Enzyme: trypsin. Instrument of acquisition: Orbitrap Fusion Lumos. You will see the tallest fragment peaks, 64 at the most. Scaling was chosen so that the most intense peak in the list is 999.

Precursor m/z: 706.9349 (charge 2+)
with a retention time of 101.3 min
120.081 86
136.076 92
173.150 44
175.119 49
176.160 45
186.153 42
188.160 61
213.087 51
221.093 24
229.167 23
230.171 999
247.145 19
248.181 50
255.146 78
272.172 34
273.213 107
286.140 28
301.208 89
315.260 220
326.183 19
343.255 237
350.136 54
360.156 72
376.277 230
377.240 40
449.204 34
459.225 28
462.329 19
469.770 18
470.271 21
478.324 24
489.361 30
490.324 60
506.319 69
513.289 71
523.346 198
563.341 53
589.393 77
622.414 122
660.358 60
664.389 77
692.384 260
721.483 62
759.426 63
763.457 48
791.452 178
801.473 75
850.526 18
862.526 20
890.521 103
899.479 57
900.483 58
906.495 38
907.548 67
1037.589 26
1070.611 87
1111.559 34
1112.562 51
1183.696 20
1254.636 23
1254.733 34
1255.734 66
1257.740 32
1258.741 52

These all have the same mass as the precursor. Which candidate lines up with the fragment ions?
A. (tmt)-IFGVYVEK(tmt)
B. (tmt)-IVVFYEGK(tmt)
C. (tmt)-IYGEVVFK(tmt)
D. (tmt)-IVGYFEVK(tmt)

C, peptide (tmt)-IYGEVVFK(tmt). The number of matched b and y ions is 5 for A, 4 for B, 14 for C and 4 for D.

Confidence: 0.99
Peak assignments:
y1	376.277
y2	523.346
y3	622.414
y4	721.483
y5	850.526
y6	907.548
y7	1070.611
b1	343.255
b2	506.319
b3	563.341
b4	692.384
b5	791.452
b6	890.521
b7	1037.589
a1	315.260
a2	478.324
a4	664.389
a5	763.457
a6	862.526
YG internal	221.093
VF internal	247.145
GEV internal	286.140
YGE internal	350.136
YGEV internal	449.204
immonium F	120.081
immonium Y	136.076
whole tag	230.171
Probably co-isolated: (tmt)-APDFVFYAPR, 2+, precursor 706.39. Ions: y1 175.119, y2 272.172, b3 513.289, b4 660.358, b5 759.426, y7 899.479, b6 906.495, y9 1111.559